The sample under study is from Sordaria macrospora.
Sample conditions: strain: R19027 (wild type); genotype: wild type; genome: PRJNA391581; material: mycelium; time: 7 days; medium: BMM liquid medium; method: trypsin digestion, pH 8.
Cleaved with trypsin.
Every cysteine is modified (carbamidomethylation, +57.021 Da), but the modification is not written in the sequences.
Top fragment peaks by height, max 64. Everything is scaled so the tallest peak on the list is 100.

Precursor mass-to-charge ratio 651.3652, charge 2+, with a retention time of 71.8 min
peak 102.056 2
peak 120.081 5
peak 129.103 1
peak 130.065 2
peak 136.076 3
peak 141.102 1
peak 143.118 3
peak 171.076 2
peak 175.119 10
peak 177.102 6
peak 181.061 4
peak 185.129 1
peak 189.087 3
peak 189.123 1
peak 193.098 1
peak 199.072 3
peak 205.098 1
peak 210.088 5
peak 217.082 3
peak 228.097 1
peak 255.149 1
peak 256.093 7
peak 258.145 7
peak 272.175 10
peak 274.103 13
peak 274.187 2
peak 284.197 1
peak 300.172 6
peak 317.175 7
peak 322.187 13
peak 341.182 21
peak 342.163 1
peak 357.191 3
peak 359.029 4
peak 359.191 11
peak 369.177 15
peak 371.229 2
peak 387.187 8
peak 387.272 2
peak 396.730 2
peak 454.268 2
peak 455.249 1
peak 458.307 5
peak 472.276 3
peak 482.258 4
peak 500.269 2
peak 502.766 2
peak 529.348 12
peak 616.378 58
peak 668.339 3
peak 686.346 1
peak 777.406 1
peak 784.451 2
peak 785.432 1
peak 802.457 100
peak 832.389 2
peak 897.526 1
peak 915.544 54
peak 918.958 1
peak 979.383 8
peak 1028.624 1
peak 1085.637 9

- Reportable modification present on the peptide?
  No, none to report.

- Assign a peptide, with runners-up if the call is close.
  ESGLLWSAALVR (prob. 0.99)

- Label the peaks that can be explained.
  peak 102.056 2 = a1
peak 120.081 5 = n/a
peak 129.103 1 = n/a
peak 130.065 2 = n/a
peak 136.076 3 = n/a
peak 141.102 1 = n/a
peak 143.118 3 = n/a
peak 171.076 2 = n/a
peak 175.119 10 = y1
peak 177.102 6 = n/a
peak 181.061 4 = n/a
peak 185.129 1 = int(AL)
peak 189.087 3 = a2
peak 189.123 1 = n/a
peak 193.098 1 = n/a
peak 199.072 3 = b2-18
peak 205.098 1 = n/a
peak 210.088 5 = n/a
peak 217.082 3 = b2
peak 228.097 1 = n/a
peak 255.149 1 = n/a
peak 256.093 7 = b3-18
peak 258.145 7 = int(SGL)
peak 272.175 10 = int(LW-28)
peak 274.103 13 = b3
peak 274.187 2 = y2
peak 284.197 1 = int(GLL)
peak 300.172 6 = int(LW)
peak 317.175 7 = n/a
peak 322.187 13 = n/a
peak 341.182 21 = n/a
peak 342.163 1 = n/a
peak 357.191 3 = n/a
peak 359.029 4 = n/a
peak 359.191 11 = a4
peak 369.177 15 = b4-18
peak 371.229 2 = int(SGLL)
peak 387.187 8 = b4
peak 387.272 2 = y3
peak 396.730 2 = n/a
peak 454.268 2 = n/a
peak 455.249 1 = n/a
peak 458.307 5 = y4
peak 472.276 3 = a5
peak 482.258 4 = b5-18
peak 500.269 2 = b5
peak 502.766 2 = n/a
peak 529.348 12 = y5
peak 616.378 58 = y6
peak 668.339 3 = b6-18
peak 686.346 1 = b6
peak 777.406 1 = n/a
peak 784.451 2 = y7-18
peak 785.432 1 = y7-17
peak 802.457 100 = y7
peak 832.389 2 = n/a
peak 897.526 1 = y8-18
peak 915.544 54 = y8
peak 918.958 1 = n/a
peak 979.383 8 = n/a
peak 1028.624 1 = y9
peak 1085.637 9 = y10

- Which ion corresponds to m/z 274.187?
  mz=274.187; ion=y2; description=the last 2 residues (VR), charge 1+